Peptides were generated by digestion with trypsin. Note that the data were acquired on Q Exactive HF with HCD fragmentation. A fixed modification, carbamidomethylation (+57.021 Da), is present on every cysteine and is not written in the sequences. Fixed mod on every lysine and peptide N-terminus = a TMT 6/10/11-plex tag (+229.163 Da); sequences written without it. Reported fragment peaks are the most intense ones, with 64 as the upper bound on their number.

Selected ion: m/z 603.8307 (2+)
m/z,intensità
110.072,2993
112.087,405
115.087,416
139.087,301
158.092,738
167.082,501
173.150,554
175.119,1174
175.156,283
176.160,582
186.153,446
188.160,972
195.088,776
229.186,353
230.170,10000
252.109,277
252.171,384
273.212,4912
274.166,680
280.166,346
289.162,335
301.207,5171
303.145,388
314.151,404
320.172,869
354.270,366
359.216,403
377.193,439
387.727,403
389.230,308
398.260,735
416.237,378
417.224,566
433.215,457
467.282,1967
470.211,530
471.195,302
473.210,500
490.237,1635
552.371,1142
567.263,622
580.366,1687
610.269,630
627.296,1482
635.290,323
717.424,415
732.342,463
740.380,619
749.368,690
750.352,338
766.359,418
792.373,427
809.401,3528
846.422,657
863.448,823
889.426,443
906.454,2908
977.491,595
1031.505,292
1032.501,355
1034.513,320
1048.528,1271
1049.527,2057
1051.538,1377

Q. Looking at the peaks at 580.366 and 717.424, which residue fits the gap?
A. Observed difference: 137.058. Matching residue: histidine (H). Residue mass: 137.059.

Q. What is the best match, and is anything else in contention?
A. APS(-18.01)IHGGSGGR
Est. probability: 90%
Alternative assignments: -

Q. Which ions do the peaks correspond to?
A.
110.07: Imm-H
112.09: Imm-R-NH3
139.09: PS(-18.01)-CO internal
158.09: y1-NH3
167.08: PS(-18.01) internal
175.12: y1
195.09: HG internal
230.17: whole tag
252.11: HGG internal
273.21: a1
280.17: PS(-18.01)I internal
289.16: y3
301.21: b1
314.15: y7++
320.17: S(-18.01)IH internal
359.22: b5++
377.19: S(-18.01)IHG internal
387.73: b6++
398.26: b2
416.24: b7++
417.22: PS(-18.01)IH internal
433.22: y5
467.28: b3
473.21: y6-NH3
490.24: y6
552.37: a4
580.37: b4
610.27: y7-NH3
627.30: y7
717.42: b5
740.38: y8
792.37: y9-NH3
809.40: y9
889.43: y10-NH3
906.45: y10

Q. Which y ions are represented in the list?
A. y1, y3, y5, y6, y7, y8, y9 and y10.